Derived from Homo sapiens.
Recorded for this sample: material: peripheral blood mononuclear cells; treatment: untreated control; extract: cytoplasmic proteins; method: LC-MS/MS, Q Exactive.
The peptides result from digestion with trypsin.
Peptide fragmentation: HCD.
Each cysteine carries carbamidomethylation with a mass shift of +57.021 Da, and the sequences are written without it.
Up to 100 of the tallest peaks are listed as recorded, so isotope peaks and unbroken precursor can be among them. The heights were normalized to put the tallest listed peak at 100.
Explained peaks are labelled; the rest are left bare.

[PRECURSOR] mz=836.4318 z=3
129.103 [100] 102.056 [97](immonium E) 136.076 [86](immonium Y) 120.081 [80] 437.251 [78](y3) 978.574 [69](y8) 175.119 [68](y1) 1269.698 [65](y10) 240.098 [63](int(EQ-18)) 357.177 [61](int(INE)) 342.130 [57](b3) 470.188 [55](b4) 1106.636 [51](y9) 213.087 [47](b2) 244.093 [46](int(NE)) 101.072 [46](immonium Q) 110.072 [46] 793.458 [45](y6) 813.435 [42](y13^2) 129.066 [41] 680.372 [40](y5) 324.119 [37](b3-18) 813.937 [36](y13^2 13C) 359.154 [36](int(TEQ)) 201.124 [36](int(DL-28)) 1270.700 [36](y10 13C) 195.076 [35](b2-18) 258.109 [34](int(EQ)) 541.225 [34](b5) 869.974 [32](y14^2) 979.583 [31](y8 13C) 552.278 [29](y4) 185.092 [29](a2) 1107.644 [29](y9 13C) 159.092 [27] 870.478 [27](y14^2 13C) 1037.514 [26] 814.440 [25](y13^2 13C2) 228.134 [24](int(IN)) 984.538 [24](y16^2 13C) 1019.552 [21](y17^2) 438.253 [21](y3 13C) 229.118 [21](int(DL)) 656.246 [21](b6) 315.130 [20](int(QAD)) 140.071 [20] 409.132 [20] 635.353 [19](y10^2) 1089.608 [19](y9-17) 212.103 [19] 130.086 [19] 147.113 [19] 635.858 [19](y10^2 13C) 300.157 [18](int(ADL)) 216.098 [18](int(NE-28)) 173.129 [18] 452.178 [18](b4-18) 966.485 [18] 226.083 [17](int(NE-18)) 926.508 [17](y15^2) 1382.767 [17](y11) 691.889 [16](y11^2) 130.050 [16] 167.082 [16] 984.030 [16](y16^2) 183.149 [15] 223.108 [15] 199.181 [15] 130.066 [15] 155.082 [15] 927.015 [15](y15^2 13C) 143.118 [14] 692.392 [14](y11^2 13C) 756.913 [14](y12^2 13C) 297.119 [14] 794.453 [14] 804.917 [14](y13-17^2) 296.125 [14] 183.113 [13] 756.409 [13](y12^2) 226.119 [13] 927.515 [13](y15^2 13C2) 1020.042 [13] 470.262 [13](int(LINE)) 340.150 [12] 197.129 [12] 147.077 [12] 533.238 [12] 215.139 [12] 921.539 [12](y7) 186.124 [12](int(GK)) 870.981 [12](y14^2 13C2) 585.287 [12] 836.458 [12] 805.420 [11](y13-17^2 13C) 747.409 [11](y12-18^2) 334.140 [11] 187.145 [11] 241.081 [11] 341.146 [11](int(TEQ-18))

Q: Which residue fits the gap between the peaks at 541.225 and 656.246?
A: A residue mass of 115.027, that of aspartate (D), matches the observed gap of 115.021.

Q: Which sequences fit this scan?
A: [-17.0265]-QTEQADLINELYQGKLKDYVR - high

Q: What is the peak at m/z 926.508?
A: You are looking at y15^2 at m/z 926.508, which corresponds to the last 15 residues (LINELYQGKLKDYVR), charge 2+.

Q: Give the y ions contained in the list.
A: y1, y3, y4, y5, y6, y7, y8, y9, y10, y11, y12, y13, y14, y15, y16 and y17.

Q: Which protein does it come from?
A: Ubiquitin carboxyl-terminal hydrolase 47 (USP47, Q96K76), residues 290 to 310.

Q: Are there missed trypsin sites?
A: Yes; the enzyme missed 2, after K15 and K17.